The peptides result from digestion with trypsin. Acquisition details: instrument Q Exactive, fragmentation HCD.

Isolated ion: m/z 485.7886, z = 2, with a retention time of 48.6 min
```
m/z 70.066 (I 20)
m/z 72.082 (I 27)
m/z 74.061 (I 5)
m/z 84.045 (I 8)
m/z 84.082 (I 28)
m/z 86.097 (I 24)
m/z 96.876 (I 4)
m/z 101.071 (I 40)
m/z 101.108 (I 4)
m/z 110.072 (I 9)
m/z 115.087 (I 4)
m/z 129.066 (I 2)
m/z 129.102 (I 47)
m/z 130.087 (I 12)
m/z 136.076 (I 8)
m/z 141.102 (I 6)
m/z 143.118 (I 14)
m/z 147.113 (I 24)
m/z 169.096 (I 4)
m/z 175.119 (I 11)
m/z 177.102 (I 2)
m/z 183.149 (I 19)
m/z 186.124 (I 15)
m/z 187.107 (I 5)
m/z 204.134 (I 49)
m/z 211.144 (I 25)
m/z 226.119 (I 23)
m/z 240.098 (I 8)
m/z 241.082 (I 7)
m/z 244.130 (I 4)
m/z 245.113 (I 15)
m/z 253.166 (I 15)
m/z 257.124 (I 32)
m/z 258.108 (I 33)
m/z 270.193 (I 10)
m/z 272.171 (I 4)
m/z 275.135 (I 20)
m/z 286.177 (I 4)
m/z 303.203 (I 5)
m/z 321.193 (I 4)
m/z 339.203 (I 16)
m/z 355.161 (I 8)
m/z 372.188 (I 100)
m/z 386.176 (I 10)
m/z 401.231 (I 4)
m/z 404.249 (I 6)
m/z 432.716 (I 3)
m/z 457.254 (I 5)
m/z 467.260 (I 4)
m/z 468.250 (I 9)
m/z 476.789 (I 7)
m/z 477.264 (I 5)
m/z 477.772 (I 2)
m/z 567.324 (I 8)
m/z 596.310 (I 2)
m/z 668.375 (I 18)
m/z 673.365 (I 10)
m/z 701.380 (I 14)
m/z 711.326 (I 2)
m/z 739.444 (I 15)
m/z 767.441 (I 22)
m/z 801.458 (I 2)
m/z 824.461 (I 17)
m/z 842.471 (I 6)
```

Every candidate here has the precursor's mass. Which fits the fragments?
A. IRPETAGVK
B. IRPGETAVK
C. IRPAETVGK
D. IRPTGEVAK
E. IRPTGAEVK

C, IRPAETVGK. Matches among the b and y ions: 6 for A, 4 for B, 10 for C, 4 for D and 4 for E.

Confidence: confident, 99%
Identified fragments: 147.113 y1 +K; 204.134 y2 +G; 303.203 y3 +V; 404.249 y4 +T; 701.380 y7 +PAE; 270.193 b2 +IR; 567.324 b5 +PAE; 668.375 b6 +T; 767.441 b7 +V; 824.461 b8 +G; 129.102 y1-18; 130.087 y1-17; 186.124 y2-18; 187.107 y2-17; 286.177 y3-17; 253.166 b2-17; 739.444 a7; 476.789 prec-18^2; 70.066 immonium P; 72.082 immonium V; 74.061 immonium T; 84.045 immonium E-18; 84.082 immonium K-17; 86.097 immonium L/I; 101.108 immonium K